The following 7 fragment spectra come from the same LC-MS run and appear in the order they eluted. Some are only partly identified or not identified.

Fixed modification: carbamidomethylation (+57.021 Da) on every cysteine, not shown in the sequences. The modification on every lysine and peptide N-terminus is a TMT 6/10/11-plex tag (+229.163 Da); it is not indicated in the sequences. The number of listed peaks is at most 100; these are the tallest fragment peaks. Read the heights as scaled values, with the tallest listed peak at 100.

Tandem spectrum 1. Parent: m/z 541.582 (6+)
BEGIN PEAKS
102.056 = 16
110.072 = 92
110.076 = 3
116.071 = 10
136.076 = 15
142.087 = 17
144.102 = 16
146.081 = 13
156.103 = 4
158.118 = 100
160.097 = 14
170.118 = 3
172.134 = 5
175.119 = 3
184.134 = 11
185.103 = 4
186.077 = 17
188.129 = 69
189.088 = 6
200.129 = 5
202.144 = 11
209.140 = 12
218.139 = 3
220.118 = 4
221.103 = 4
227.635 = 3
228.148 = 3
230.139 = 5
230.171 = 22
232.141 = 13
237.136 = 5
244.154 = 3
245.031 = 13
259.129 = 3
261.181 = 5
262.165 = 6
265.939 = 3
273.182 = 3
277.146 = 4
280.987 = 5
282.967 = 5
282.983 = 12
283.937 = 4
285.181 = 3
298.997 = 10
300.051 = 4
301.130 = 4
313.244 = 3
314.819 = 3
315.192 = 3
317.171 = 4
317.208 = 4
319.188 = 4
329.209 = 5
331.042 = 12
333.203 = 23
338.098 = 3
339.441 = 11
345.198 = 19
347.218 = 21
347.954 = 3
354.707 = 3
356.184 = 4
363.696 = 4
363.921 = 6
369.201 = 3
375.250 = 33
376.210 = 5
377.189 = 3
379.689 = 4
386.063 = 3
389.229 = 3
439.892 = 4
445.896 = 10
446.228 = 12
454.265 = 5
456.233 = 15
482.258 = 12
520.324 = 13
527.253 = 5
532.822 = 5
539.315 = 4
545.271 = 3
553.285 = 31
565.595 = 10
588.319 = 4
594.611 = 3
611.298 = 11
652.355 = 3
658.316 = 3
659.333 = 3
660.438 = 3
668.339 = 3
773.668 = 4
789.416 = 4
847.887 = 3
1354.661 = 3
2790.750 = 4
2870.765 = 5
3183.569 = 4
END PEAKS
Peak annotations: y1 (175.119) | y2 (232.141) | y3 (369.201) | y3²⁺ (185.103) | y4 (456.233) | y5 (553.285) | y5²⁺ (277.146) | y6 (652.355) | y7 (789.416) | y9²⁺ (545.271) | b1 (345.198) | b2 (482.258) | b3 (611.298) | b7²⁺ (668.339) | b7³⁺ (445.896) | b9³⁺ (527.253) | b10²⁺ (847.887) | b10³⁺ (565.595) | b11³⁺ (594.611) | b7-H2O²⁺ (659.333) | a2 (454.265) | int. KDD (588.319) | immonium E (102.056) | immonium H (110.072) | immonium Y (136.076) | whole tag (230.171) | b7³⁺+i (446.228)
Proposed peptide: DHEHKDDEDDSEEDYHHVPSHGR as its M+1 isotope
Probability correct: 0.99

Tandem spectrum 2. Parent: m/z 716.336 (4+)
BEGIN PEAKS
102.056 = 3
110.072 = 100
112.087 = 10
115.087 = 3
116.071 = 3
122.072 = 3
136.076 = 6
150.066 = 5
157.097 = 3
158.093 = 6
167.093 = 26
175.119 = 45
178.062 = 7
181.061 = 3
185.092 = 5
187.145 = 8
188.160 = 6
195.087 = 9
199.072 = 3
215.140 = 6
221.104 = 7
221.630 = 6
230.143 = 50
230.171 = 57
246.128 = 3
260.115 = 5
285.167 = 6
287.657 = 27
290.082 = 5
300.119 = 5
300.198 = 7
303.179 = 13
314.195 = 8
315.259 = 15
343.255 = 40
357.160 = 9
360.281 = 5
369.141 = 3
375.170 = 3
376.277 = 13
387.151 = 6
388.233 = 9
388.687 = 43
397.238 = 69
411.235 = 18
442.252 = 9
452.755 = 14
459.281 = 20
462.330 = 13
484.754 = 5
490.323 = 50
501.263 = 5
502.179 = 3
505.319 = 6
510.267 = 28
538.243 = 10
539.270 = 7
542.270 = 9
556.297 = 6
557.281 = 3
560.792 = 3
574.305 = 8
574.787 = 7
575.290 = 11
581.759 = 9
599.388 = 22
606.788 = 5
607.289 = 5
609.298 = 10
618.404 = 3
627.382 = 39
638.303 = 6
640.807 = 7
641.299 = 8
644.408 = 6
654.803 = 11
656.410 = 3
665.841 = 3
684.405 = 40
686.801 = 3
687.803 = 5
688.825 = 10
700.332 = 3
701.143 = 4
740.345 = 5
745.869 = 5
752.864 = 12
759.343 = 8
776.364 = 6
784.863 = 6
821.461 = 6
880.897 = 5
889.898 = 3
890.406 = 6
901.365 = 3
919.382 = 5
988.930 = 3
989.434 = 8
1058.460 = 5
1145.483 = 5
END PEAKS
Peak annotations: y1 (175.119) | y3 (459.281) | y3²⁺ (230.143) | y4 (574.305) | y4²⁺ (287.657) | y6 (776.364) | y6²⁺ (388.687) | y9²⁺ (538.243) | y10²⁺ (581.759) | y11²⁺ (638.303) | y12²⁺ (688.825) | y15²⁺ (889.898) | b1 (343.255) | b2 (490.323) | b3 (627.382) | b3²⁺ (314.195) | b4 (684.405) | b5 (821.461) | b5²⁺ (411.235) | b6²⁺ (484.754) | b7²⁺ (542.270) | b8²⁺ (606.788) | b9²⁺ (686.801) | y1-NH3 (158.093) | y3-NH3 (442.252) | y3-NH3²⁺ (221.630) | y4-H2O (556.297) | y4-NH3 (557.281) | y6-NH3 (759.343) | y9-NH3 (1058.460) | y10-NH3 (1145.483) | y15-H2O²⁺ (880.897) | b11-H2O²⁺ (784.863) | a1 (315.259) | a2 (462.330) | a3 (599.388) | a4 (656.410) | int. SP-CO (157.097) | int. HG-CO (167.093) | int. SP (185.092) | int. LT-CO (187.145) | int. HG (195.087) | int. LT (215.140) | int. QR (285.167) | int. EC (290.082) | int. PSD (300.119) | int. CLT-H2O (357.160) | int. CLT (375.170) | int. SPSD (387.151) | int. PSDSD (502.179) | immonium E (102.056) | immonium H (110.072) | immonium R-NH3 (112.087) | whole tag (230.171) | b8²⁺+i (607.289) | y15²⁺+i (890.406)
Proposed peptide: LFHGHM[+15.9949]DECLTISPSDSDDQRR as its M+1 isotope
Probability correct: 0.99

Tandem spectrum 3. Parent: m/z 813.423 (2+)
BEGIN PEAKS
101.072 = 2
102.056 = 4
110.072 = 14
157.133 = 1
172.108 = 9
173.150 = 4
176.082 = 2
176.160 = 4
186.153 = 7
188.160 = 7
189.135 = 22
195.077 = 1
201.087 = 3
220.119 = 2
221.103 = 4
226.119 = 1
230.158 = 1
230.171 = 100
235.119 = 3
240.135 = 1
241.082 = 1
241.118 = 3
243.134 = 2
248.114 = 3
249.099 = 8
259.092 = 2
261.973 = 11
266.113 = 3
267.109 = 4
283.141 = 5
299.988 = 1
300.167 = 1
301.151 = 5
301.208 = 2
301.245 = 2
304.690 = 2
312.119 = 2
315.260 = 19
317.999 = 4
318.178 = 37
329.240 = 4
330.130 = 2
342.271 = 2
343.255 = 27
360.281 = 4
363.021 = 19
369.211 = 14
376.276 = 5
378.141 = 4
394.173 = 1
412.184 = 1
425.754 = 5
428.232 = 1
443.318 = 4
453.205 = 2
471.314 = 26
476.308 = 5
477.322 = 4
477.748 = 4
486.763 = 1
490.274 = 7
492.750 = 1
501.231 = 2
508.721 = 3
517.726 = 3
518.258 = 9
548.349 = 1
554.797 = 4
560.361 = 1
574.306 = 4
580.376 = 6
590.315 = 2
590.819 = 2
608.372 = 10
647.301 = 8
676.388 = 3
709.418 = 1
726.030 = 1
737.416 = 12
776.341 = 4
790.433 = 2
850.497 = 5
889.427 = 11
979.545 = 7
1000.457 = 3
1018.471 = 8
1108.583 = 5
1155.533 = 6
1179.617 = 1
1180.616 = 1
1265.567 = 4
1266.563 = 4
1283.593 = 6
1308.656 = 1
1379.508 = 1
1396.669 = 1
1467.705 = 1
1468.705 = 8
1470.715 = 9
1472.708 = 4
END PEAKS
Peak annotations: y1 (189.135) | y2 (318.178) | y4 (518.258) | y5 (647.301) | y6 (776.341) | y7 (889.427) | y8 (1018.471) | y9 (1155.533) | y10 (1283.593) | b1 (343.255) | b2 (471.314) | b3 (608.372) | b4 (737.416) | b5 (850.497) | b5²⁺ (425.754) | b6 (979.545) | b6²⁺ (490.274) | b7 (1108.583) | b7²⁺ (554.797) | b8 (1179.617) | b8²⁺ (590.315) | b9 (1308.656) | y1-NH3 (172.108) | y2-H2O (300.167) | y2-NH3 (301.151) | y4-NH3 (501.231) | y8-H2O (1000.457) | y10-H2O (1265.567) | y10-NH3 (1266.563) | a1 (315.260) | a2 (443.318) | a3 (580.376) | a4 (709.418) | int. EA (201.087) | int. EE-H2O (241.082) | int. EL (243.134) | int. HE-H2O (249.099) | int. EE (259.092) | int. HE (267.109) | int. EEA-H2O (312.119) | int. EEA (330.130) | immonium Q (101.072) | immonium E (102.056) | immonium H (110.072) | whole tag (230.171) | b8²⁺+i (590.819) | b8+i (1180.616)
Proposed peptide: IQHELEEAEER[+14.0157]
Probability correct: 0.45
Other possibilities: LQHELEEAEER[+14.0157] [0.45]

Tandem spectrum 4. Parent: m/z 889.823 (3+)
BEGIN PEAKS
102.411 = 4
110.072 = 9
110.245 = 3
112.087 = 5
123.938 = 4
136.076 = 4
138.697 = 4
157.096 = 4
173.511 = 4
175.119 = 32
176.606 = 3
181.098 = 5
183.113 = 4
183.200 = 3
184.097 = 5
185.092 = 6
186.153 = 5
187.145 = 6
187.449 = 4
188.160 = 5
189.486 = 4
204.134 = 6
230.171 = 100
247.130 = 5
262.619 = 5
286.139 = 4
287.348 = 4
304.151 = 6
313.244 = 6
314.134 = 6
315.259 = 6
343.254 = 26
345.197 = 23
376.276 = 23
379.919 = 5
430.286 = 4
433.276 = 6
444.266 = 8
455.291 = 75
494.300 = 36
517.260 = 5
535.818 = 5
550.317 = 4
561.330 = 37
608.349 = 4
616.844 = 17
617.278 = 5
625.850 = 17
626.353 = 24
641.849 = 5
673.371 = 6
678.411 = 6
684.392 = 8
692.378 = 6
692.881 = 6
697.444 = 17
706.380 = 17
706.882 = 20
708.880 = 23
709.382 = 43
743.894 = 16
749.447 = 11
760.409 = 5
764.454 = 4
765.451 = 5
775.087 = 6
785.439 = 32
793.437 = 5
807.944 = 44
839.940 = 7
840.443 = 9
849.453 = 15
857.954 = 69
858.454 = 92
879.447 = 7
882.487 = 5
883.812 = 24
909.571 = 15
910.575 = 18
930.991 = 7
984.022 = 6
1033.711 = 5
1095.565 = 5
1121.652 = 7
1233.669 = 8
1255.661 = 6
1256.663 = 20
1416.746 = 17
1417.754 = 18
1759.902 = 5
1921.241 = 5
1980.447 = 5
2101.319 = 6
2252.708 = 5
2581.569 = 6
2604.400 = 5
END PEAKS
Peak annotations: y1 (175.119) | y5 (909.571) | y5²⁺ (455.291) | y7 (1121.652) | y7²⁺ (561.330) | y8²⁺ (625.850) | b1 (345.197) | b2 (444.266) | b11 (1416.746) | b11²⁺ (708.880) | b14²⁺ (879.447) | y3-NH3 (678.411) | y8-NH3 (1233.669) | y8-H2O²⁺ (616.844) | b4-NH3 (684.392) | b6-NH3 (882.487) | precursor-NH3³⁺ (883.812) | int. PDT (314.134) | immonium R-NH3 (112.087) | immonium Y (136.076) | whole tag (230.171) | y8²⁺+i (626.353) | b11²⁺+i (709.382) | y5+i (910.575) | b11+i (1417.754)
Proposed peptide: DVTRPTITTSDEPDTLYKR as its M+1 isotope
Probability correct: 0.80

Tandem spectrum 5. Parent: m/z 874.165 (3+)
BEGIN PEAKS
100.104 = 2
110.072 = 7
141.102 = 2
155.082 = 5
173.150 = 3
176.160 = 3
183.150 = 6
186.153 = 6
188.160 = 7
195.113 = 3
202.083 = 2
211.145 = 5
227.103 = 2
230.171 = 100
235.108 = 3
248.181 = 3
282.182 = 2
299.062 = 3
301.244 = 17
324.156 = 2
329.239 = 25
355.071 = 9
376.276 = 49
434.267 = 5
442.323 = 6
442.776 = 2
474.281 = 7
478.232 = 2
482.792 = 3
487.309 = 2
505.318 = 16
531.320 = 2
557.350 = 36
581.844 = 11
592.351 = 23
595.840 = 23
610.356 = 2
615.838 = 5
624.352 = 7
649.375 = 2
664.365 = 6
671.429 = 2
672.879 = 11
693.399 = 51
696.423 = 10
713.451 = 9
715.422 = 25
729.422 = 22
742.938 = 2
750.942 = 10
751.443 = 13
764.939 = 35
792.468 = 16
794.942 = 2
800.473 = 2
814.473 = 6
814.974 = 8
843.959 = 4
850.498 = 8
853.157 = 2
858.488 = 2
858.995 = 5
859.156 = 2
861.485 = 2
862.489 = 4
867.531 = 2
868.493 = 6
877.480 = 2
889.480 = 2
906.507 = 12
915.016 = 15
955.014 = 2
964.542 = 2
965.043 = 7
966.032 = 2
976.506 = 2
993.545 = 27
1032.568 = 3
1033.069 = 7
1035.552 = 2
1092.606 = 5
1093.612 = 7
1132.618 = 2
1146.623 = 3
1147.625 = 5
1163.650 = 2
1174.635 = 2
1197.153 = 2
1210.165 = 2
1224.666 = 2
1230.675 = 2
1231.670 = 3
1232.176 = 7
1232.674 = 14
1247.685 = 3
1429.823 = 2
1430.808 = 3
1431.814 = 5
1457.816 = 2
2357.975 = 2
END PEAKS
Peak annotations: no assignments
Proposed peptide: no reliable match

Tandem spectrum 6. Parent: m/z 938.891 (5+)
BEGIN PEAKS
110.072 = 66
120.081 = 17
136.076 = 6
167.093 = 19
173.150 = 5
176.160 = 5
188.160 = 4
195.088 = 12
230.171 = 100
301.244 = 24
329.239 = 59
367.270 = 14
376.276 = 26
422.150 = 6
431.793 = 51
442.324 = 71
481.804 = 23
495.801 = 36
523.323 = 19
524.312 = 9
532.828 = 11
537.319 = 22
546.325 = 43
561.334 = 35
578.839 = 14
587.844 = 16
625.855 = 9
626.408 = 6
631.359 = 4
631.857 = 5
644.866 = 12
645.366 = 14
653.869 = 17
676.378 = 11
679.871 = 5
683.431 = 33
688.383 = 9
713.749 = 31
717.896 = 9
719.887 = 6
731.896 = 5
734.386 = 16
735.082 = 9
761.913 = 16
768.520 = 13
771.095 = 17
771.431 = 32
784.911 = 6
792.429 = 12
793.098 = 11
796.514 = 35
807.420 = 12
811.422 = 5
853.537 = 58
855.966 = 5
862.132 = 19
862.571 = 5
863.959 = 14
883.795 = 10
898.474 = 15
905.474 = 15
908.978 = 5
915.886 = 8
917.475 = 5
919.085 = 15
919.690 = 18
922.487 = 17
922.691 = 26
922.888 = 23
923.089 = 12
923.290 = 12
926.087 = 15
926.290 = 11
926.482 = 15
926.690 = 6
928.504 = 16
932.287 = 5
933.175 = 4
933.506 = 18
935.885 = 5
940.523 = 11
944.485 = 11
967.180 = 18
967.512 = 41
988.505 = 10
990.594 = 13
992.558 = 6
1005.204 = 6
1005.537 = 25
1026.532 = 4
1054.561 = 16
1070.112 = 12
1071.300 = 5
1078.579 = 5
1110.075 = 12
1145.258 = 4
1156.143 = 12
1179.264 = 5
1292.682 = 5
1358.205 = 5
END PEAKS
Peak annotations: y1 (376.276) | y2²⁺ (367.270) | y3 (862.571) | y3²⁺ (431.793) | y5²⁺ (532.828) | y6²⁺ (561.334) | y7²⁺ (625.855) | y8²⁺ (676.378) | y13³⁺ (735.082) | y15³⁺ (792.429) | y19³⁺ (926.482) | y21³⁺ (988.505) | b1 (329.239) | b2 (442.324) | b4 (626.408) | b5 (683.431) | b6 (796.514) | b7 (853.537) | b8 (990.594) | b8²⁺ (495.801) | b9²⁺ (546.325) | b11²⁺ (653.869) | b13²⁺ (807.420) | b14²⁺ (863.959) | y5-NH3²⁺ (524.312) | b9-H2O²⁺ (537.319) | b10-H2O²⁺ (587.844) | b11-H2O²⁺ (644.866) | b15-H2O²⁺ (898.474) | a1 (301.244) | a6 (768.520) | int. GH-CO (167.093) | int. GH (195.088) | int. NCF (422.150) | immonium H (110.072) | immonium F (120.081) | immonium Y (136.076) | whole tag (230.171) | b11-H2O²⁺+i (645.366)
Proposed peptide: VLPSGIGHTTNCFLSVEGTDGDKAYLM[+15.9949]TEGSDEKK as its M+1 isotope
Probability correct: 0.99

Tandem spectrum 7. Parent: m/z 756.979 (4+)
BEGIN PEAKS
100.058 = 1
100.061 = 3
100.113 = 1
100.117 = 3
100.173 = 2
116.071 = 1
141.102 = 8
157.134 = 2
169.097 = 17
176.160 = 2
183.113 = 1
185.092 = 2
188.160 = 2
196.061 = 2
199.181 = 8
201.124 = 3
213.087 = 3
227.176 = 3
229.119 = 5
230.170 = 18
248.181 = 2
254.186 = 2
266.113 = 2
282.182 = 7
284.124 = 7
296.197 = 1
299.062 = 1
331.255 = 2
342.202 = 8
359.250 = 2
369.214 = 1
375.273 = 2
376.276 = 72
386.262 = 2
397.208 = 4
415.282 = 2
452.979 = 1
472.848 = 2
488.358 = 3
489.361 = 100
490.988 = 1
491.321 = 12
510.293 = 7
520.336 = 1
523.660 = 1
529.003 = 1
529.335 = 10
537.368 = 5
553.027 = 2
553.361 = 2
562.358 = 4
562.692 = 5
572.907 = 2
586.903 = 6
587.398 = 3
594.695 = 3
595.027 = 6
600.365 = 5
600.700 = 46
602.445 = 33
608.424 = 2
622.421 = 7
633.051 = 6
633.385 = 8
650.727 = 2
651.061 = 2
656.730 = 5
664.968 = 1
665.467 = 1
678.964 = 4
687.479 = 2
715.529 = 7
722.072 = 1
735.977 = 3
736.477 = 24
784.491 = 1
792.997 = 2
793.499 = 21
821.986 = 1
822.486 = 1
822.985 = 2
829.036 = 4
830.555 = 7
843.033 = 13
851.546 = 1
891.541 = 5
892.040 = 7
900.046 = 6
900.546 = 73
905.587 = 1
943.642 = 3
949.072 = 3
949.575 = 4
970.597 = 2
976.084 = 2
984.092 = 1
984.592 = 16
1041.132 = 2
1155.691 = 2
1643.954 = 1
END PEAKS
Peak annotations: y1 (376.276) | y2 (489.361) | y3 (602.445) | y4 (715.529) | y5 (830.555) | y6 (943.642) | y16²⁺ (976.084) | b2²⁺ (472.848) | b3²⁺ (537.368) | b4²⁺ (586.903) | b5²⁺ (622.421) | b5³⁺ (415.282) | b6²⁺ (678.964) | b6³⁺ (452.979) | b7²⁺ (736.477) | b7³⁺ (491.321) | b8²⁺ (793.499) | b8³⁺ (529.335) | b9²⁺ (843.033) | b9³⁺ (562.358) | b10²⁺ (900.546) | b10³⁺ (600.700) | b11²⁺ (949.072) | b11³⁺ (633.051) | b12²⁺ (984.592) | b12³⁺ (656.730) | b13²⁺ (1041.132) | y1-NH3 (359.250) | b8-H2O²⁺ (784.491) | b10-H2O²⁺ (891.541) | b10-NH3²⁺ (892.040) | int. PA-CO (141.102) | int. PA (169.097) | int. DP-CO (185.092) | int. IL-CO (199.181) | int. EV-CO (201.124) | int. DP (213.087) | int. IL (227.176) | int. EV (229.119) | int. PAI (282.182) | int. DPA (284.124) | int. ILD (342.202) | int. DPAI (397.208) | int. PAILD (510.293) | whole tag (230.170) | b9³⁺+i (562.692) | b11³⁺+i (633.385) | b11²⁺+i (949.575)
Proposed peptide: KKEVALDNVDPAILDLIIK as its M+1 isotope
Probability correct: 0.99

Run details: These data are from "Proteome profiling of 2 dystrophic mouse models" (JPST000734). The sample under study is from Mus musculus. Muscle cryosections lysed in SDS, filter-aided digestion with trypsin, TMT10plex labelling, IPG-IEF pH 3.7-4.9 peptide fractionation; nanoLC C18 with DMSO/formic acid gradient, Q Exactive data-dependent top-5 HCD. Sample details: strain: C57BL/6 background; material: tibialis anterior muscle; health: mixed: healthy and Duchenne muscular dystrophy models; time: 80 weeks of age; multiplexed genotypes: wild type, mdx, mdx52 (3 mice each); fraction: IEF fraction 62. The enzyme used for digestion was trypsin. Which instrument and fragmentation? Q Exactive and HCD.